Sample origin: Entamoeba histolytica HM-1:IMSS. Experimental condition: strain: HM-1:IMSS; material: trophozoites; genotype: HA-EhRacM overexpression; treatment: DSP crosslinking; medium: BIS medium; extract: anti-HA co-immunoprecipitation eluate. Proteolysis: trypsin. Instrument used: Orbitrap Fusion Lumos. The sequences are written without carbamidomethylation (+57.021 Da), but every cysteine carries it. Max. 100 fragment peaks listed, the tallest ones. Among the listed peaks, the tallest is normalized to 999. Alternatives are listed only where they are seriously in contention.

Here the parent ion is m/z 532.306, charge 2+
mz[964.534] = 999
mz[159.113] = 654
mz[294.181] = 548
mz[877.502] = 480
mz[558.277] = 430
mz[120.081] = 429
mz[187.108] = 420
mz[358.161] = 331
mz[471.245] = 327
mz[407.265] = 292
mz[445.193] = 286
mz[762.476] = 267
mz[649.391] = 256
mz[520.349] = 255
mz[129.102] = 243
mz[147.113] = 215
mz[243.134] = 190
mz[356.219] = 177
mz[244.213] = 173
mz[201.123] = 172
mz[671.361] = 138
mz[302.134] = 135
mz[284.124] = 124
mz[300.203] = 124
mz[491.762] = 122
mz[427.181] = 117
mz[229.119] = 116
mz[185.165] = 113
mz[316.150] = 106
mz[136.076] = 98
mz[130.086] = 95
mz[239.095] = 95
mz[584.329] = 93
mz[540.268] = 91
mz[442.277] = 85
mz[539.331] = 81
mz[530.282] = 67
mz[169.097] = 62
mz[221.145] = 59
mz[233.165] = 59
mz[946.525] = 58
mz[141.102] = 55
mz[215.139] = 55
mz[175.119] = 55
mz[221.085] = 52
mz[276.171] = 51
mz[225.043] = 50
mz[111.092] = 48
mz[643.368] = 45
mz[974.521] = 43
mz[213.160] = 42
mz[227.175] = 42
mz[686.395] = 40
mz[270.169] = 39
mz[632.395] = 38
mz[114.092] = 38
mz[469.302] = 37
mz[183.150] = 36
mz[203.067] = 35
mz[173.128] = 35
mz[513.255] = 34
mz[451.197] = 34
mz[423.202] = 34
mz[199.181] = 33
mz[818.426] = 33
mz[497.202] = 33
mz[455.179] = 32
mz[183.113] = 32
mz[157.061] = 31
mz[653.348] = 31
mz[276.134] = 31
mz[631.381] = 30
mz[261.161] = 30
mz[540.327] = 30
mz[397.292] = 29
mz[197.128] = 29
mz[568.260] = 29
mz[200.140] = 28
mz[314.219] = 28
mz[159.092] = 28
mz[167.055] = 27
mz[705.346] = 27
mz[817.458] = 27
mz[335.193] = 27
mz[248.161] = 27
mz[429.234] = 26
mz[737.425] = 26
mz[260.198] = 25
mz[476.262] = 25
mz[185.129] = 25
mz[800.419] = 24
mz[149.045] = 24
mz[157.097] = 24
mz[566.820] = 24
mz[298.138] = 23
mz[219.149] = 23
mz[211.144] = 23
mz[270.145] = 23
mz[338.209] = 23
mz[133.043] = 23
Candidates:
1. VSDLELIFK (99%)
PTMs: none
Formula: C50H82N10O15
Cleavages seen: 8 of 8
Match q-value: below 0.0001
Protein's organism: Entamoeba histolytica
Residues whose order the peaks leave open: none
Fragment assignments:
mz,ion
120.081,Imm-F
129.102,y1-H2O
130.086,y1-NH3
147.113,y1
159.113,a2
169.097,b2-H2O
187.108,b2
199.181,internal LI-CO
201.123,internal DL-CO
203.067,internal SD
215.139,internal LE-CO
227.175,internal LI
229.119,internal DL
233.165,internal IF-CO
243.134,internal LE
261.161,internal IF
276.171,y2-H2O
284.124,b3-H2O
294.181,y2
298.138,internal SDL-H2O
302.134,b3
316.150,internal SDL
338.209,internal LEL-H2O
356.219,internal LEL
358.161,internal DLE
407.265,y3
445.193,internal SDLE
469.302,internal LELI
471.245,internal DLEL
520.349,y4
631.381,y5-H2O
649.391,y5
762.476,y6
877.502,y7
946.525,y8-H2O
964.534,y8